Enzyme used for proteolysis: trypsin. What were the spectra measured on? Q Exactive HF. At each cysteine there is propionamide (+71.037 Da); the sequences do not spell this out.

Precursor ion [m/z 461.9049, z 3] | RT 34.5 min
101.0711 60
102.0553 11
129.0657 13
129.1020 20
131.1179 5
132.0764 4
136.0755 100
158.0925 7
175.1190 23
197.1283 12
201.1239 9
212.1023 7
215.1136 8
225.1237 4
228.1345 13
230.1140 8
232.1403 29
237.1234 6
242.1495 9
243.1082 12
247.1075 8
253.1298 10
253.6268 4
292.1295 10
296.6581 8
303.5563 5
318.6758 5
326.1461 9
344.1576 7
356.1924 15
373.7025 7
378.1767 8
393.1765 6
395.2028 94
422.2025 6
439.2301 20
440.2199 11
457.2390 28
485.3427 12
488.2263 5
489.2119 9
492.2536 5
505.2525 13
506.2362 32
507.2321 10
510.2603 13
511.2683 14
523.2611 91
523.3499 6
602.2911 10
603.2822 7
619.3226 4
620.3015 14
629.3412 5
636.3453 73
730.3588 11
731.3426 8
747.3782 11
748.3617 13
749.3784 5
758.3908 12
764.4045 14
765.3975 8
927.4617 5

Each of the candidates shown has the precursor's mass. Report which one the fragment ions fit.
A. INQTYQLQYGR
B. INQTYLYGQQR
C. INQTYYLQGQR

Answer A: INQTYQLQYGR. The matched b and y ions number 13 for A, 7 for B and 7 for C.

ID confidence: 0.99
Explained peaks: y1 +R 175.1190; y2 +G 232.1403; y3 +Y 395.2028; y4 +Q 523.2611; y5 +L 636.3453; y5^2 318.6758; y6 +Q 764.4045; y7 +Y 927.4617; b2 +IN 228.1345; b3 +Q 356.1924; b4 +T 457.2390; b5 +Y 620.3015; b6 +Q 748.3617; y1-17 158.0925; y2-17 215.1136; y3-17 378.1767; y4-18 505.2525; y4-17 506.2362; y5-17 619.3226; y6-17 747.3782; b4-18 439.2301; b5-18 602.2911; b5-17 603.2822; int QT-18 212.1023; int QT 230.1140; int QL 242.1495; int NQ 243.1082; int YQ 292.1295; int NQT-18 326.1461; int NQT 344.1576; int QTY 393.1765; Q immonium 101.0711; Y immonium 136.0755